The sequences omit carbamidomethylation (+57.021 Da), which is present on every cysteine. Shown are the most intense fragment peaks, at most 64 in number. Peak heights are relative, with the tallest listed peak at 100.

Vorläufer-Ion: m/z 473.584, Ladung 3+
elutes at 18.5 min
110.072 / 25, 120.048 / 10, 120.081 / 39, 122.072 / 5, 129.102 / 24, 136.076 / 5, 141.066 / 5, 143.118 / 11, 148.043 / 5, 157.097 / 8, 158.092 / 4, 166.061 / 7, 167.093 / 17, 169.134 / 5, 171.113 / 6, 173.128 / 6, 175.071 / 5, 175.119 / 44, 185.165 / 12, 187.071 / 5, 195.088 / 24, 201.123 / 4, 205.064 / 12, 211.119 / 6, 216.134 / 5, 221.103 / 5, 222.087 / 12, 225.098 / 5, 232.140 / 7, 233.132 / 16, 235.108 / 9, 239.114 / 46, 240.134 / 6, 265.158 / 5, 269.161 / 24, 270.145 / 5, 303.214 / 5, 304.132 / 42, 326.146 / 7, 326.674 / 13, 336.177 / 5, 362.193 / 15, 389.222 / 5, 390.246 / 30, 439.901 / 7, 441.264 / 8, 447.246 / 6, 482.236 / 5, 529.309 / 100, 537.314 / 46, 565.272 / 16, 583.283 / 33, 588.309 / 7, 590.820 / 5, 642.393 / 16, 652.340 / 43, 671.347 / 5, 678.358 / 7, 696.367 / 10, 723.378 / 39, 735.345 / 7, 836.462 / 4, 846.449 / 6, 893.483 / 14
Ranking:
#1 THSSLGLADFSKR [0.99]
Modifications: none
Share of listed intensity explained: 58%
Bond coverage: 11 of 12
Observed mass: 1417.730 Da
Fragment assignments:
110.072: H immonium
120.081: F immonium
143.118: int(LG-CO)
158.092: y1-NH3
171.113: int(LG)
173.128: int(SL-CO)
175.071: int(SS)
175.119: y1
187.071: int(AD)
201.123: int(SL)
211.119: a2
216.134: int(SK)
221.103: b2-H2O
225.098: int(HS)
235.108: int(FS)
239.114: b2
269.161: y4²⁺
303.214: y2
326.146: b3
326.674: y5²⁺
362.193: y6²⁺
390.246: y3
439.901: y12³⁺
447.246: y8²⁺
537.314: y4
565.272: b6-H2O
583.283: b6
590.820: y11²⁺
652.340: y5
678.358: b7-H2O
696.367: b7
723.378: y6
836.462: y7
893.483: y8
Probably mixed in: VGM(ox)IPASVR (2+, m/z 473.26): b2 157.097, b3 304.132, y5 529.309, y6 642.393, y8 846.449

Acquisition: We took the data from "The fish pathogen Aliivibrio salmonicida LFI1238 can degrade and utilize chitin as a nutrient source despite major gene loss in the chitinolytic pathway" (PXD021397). Sample organism: Aliivibrio salmonicida LFI1238. Cultures in minimal medium with 1% beta-chitin harvested at mid-exponential phase; supernatant, pellet and chitin-bound fractions; BugBuster lysis, TCA precipitation, short SDS-gel cleanup, in-gel trypsin digestion, C18 ZipTip; label-free LC-MS/MS on Q Exactive. Sample details: strain: LFI1238; medium: minimal medium with 1% beta-chitin as sole carbon source; time: mid-exponential phase. Protein digestion was performed with trypsin. The instrument was Q Exactive, and the fragmentation method was HCD.